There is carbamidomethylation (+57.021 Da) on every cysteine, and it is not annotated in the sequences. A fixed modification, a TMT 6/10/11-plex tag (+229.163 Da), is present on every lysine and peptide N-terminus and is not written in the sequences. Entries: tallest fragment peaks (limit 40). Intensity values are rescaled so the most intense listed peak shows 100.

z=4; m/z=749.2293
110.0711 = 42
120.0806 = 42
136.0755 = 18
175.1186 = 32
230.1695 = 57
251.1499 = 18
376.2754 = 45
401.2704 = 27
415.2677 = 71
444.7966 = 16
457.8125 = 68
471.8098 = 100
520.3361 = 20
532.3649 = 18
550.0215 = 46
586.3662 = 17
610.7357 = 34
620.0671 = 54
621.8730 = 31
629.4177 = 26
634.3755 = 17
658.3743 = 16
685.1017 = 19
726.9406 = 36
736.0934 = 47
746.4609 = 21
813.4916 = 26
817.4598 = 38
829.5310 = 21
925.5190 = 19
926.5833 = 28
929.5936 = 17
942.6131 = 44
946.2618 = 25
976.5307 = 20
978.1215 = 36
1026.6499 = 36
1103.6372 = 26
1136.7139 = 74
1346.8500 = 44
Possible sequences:
- GKGQLPPGPKPLPILGNLLQLR (90%)
Mods: only the fixed ones
Monoisotopic mass: 2992.8886 Da
Error: -0.2 ppm
Explained intensity: 51%
Backbone bonds with an ion: 10 of 21
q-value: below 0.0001
From protein: Cytochrome P450 2F2 (Cyp2f2, P33267)
Location: 26-47
Measured neutral mass: 2992.888 Da
Ions assigned: 175.1186 y1; 230.1695 whole tag; 415.2677 b4++; 471.8098 b5++; 520.3361 b6++; 550.0215 b10+++; 620.0671 b12+++; 813.4916 y7; 829.5310 b4; 926.5833 y8; 929.5936 b12++; 942.6131 b5; 978.1215 b13++; 1026.6499 y17++; 1136.7139 b7; 1346.8500 y12

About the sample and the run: Organism(s): Mus musculus. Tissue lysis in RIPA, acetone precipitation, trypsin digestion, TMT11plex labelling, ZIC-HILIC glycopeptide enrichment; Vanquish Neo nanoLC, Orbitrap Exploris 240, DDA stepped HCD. Sample conditions: strain: C57BL/6N; sex: male and female mixed in TMT set. Proteins were cut into peptides with trypsin. Tandem mass spectra were obtained on Orbitrap Exploris 240 by means of HCD fragmentation.